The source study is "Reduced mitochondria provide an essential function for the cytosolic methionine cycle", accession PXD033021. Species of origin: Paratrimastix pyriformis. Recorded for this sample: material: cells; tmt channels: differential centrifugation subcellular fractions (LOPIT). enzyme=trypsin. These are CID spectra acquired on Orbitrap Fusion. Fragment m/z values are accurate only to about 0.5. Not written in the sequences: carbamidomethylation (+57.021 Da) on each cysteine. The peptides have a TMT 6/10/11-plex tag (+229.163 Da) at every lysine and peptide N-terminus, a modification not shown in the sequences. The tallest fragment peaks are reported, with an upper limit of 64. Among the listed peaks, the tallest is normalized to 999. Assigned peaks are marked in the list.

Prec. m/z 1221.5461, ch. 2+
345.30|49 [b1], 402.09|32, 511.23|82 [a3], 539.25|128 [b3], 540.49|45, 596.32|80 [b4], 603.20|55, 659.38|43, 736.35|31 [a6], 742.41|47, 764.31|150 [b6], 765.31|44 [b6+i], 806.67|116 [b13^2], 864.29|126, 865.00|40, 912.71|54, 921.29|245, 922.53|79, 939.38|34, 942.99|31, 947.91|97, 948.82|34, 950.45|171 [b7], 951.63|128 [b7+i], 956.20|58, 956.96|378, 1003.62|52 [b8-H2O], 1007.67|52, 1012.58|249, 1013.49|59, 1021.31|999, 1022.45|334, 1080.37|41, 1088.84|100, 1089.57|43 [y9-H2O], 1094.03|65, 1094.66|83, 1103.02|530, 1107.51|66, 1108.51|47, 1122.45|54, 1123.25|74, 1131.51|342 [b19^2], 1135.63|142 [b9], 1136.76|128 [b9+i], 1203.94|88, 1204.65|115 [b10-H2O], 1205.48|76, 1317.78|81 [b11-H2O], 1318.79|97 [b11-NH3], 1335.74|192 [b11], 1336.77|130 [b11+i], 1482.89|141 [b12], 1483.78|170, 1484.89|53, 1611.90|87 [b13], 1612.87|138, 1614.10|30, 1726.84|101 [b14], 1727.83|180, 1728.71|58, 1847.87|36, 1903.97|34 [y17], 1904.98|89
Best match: DGHGPAWANSLFEDNAEYGY
How sure: 99%
Mods: only the fixed ones | Molecular formula: C107[13C]4H149N26[15N]O36 | Monoisotopic mass: 2441.0763 Da | Error: +0.5 ppm | Specificity: one end was not made by the enzyme | Stretches of unproven order: G2-H3, P5-A6, A8-N9, S10-L11, N15-G19